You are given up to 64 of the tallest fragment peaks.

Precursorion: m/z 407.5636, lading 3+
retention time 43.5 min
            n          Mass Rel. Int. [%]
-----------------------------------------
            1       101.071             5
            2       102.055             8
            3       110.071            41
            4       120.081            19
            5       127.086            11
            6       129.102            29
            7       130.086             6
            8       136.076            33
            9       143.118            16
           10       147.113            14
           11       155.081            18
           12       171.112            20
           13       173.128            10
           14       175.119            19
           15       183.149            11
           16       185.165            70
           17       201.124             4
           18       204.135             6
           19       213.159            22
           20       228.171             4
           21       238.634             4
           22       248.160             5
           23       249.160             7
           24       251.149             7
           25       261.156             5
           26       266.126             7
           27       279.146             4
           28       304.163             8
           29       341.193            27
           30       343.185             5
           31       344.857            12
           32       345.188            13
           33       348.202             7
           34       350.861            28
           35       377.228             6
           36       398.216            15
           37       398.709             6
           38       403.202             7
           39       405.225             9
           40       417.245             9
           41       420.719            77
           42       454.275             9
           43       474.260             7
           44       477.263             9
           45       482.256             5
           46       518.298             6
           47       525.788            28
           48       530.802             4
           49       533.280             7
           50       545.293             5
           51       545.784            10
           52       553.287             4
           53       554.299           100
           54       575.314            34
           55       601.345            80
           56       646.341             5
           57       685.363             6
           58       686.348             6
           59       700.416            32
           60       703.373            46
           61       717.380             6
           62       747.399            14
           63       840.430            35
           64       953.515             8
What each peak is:
mz,ion
175.12,y1 +R
304.16,y2 +E
417.25,y3 +L
518.30,y4 +T
575.31,y5 +G
703.37,y6 +Q
840.43,y7 +H
420.72,y7²⁺
953.52,y8 +I
477.26,y8²⁺
525.79,y9²⁺ +P
350.86,y9³⁺
554.30,y10²⁺ +G
171.11,b2 +LG
685.36,y6-H2O
686.35,y6-NH3
343.19,y6-H2O²⁺
545.29,y10-H2O²⁺
545.78,y10-NH3²⁺
143.12,a2
127.09,int. GP-CO
155.08,int. GP
251.15,int. IH
266.13,int. HQ
348.20,int. PIH
405.23,int. GPIH
533.28,int. PIHQG
101.07,immonium Q
102.06,immonium E
110.07,immonium H
Peptide call: LGPIHQGTLER (confidence 0.99)
Elemental formula: C53H89N17O16
Precursor mass error: +1.4 ppm
Matched intensity: 54%
Cleavages seen: 10 of 10
Neutral mass: 1219.669 Da
Order taken from the database: none
Probable second peptide in the scan: IVFIHGK/2 at m/z 407.25, with y1 147.11, y2 204.14, b2 213.16, y3 341.19, y4 454.28, y5 601.35, y6 700.42

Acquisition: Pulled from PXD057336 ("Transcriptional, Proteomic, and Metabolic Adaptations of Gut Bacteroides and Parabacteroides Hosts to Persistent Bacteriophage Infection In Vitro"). Digestion enzyme: trypsin. Fragmentation: HCD; instrument: Orbitrap Exploris 480.